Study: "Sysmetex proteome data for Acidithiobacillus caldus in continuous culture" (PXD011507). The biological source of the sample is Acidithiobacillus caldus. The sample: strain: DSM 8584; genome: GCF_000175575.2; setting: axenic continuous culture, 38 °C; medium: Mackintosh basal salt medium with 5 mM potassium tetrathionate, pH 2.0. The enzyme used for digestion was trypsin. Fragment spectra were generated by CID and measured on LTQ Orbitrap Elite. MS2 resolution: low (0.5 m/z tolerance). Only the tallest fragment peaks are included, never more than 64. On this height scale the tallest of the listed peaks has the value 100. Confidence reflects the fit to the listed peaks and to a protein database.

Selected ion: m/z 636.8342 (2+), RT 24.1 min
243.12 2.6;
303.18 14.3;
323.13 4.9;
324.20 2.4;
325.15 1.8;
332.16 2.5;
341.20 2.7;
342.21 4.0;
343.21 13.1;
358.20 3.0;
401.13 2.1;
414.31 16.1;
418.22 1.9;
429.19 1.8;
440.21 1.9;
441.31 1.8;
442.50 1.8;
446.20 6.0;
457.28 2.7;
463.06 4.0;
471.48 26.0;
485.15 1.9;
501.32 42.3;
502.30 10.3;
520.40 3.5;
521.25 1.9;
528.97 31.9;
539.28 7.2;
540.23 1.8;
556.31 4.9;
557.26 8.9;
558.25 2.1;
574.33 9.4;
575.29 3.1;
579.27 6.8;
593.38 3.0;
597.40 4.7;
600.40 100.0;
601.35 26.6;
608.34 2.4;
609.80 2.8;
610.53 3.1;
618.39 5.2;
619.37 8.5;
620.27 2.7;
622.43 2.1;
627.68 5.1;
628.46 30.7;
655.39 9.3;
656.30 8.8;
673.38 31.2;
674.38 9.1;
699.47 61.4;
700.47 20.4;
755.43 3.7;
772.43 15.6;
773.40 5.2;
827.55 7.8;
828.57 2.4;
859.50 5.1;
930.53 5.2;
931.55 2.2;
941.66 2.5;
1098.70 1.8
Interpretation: SEDNKVVSAPAR, high
Chemical formula: C52H89N17O20
Monoisotopic mass: 1271.6470 Da
Error: +5.4 ppm
Backbone bonds with an ion: 9 of 11
Species: Acidithiobacillus caldus
Order not fixed by the main ion series: P10-R12
Peaks accounted for: 332.16 = b3 | 343.21 = y3 | 414.31 = y4 | 429.19 = b4-NH3 | 446.20 = b4 | 471.48 = y9²⁺ | 501.32 = y5 | 502.30 = y5+i | 528.97 = y10²⁺ | 556.31 = b5-H2O | 557.26 = b5-NH3 | 558.25 = b5-NH3+i | 574.33 = b5 | 575.29 = b5+i | 593.38 = y11²⁺ | 600.40 = y6 | 601.35 = y6+i | 655.39 = b6-H2O | 673.38 = b6 | 674.38 = b6+i | 699.47 = y7 | 700.47 = y7+i | 755.43 = b7-NH3 | 772.43 = b7 | 773.40 = b7+i | 827.55 = y8 | 828.57 = y8+i | 859.50 = b8 | 930.53 = b9 | 931.55 = b9+i | 941.66 = y9